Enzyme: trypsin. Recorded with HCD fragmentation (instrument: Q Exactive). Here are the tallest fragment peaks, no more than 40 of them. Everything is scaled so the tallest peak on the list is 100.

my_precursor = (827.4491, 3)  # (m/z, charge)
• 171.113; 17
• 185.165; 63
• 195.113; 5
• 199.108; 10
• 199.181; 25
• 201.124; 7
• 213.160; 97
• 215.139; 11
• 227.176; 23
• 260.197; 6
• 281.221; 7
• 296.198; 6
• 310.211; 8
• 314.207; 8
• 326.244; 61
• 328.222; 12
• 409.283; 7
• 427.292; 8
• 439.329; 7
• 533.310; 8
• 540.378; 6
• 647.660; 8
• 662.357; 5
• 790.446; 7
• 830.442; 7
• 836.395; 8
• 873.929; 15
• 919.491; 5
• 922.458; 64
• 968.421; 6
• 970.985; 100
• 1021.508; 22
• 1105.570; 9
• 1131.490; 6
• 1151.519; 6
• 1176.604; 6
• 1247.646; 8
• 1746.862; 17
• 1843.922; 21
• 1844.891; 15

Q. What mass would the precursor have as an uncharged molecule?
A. The calculation (m/z − 1.00728) × 3 returns 2479.325 Da.

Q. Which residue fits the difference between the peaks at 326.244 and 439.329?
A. The spacing comes out at 113.085. That corresponds to leucine or isoleucine (L/I), residue mass 113.084.

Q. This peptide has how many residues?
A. Peptide length = 21 residues.

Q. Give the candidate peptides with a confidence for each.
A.
- VILITPPPLC(+57.02)EAAWEKEC(+57.02)ILK (confidence 99%)

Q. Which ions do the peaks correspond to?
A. 171.113 -> int TP-CO | 185.165 -> a2 | 195.113 -> int PP | 199.108 -> int TP | 199.181 -> int IL-CO | 213.160 -> b2 | 215.139 -> int IT | 227.176 -> int IL | 260.197 -> y2 | 310.211 -> int LIT-H2O | 326.244 -> b3 | 328.222 -> int LIT | 439.329 -> b4 | 533.310 -> y4 | 540.378 -> b5 | 662.357 -> y5 | 790.446 -> y6 | 873.929 -> y14++ | 919.491 -> y7 | 922.458 -> y15++ | 970.985 -> y16++ | 1021.508 -> y17++ | 1105.570 -> y8 | 1176.604 -> y9 | 1247.646 -> y10 | 1746.862 -> y14 | 1843.922 -> y15

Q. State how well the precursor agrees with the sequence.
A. From the calculated m/z, 827.4479, an error of +1.4 ppm follows.

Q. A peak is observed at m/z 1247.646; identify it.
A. m/z 1247.646, ion y10, the last 10 residues (AAWEKECILK), charge 1+.